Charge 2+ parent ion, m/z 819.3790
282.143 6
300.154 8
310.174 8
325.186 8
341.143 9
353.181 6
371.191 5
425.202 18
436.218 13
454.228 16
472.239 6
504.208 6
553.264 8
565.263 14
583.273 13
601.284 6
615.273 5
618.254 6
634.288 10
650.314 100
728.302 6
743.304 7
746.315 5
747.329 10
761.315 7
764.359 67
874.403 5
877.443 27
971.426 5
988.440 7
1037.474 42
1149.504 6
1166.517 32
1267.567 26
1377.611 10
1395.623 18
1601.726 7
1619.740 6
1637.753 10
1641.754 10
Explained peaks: 310.174 is y2 +YK, 425.202 is y3 +D, 553.264 is y4 +Q, 650.314 is y5 +P, 764.359 is y6 +N, 877.443 is y7 +I, 1037.474 is y8 +C(cam), 1166.517 is y9 +E, 1267.567 is y10 +T, 634.288 is y10 2+, 1395.623 is y12 +GA, 300.154 is b3 +ELG, 371.191 is b4 +A, 472.239 is b5 +T, 601.284 is b6 +E, 761.315 is b7 +C(cam), 874.403 is b8 +I, 988.440 is b9 +N, 747.329 is y6-NH3, 1149.504 is y9-NH3, 1377.611 is y12-H2O, 282.143 is b3-H2O, 353.181 is b4-H2O, 454.228 is b5-H2O, 583.273 is b6-H2O, 743.304 is b7-H2O, 971.426 is b9-NH3, 1637.753 is parent, 325.186 is int INP, 504.208 is int PQDY
Proposed peptide: ELGATEC(cam)INPQDYK, high
Formula: C69H108N18O26S
Calculated mass: 1636.7403 Da
Precursor mass error: +1.9 ppm
Matched intensity: 86%
Bond coverage: 11 of 13
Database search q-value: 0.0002
Measured neutral mass: 1636.743 Da

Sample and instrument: Source species: Homo sapiens. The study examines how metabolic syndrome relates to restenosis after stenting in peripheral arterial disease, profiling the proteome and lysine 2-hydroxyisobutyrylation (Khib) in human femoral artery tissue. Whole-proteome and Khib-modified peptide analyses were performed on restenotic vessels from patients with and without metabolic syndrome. Peptides were generated by digestion with trypsin. Instrument for these spectra: timsTOF Pro. The software merged each recognised isotope cluster into one peak at charge 1.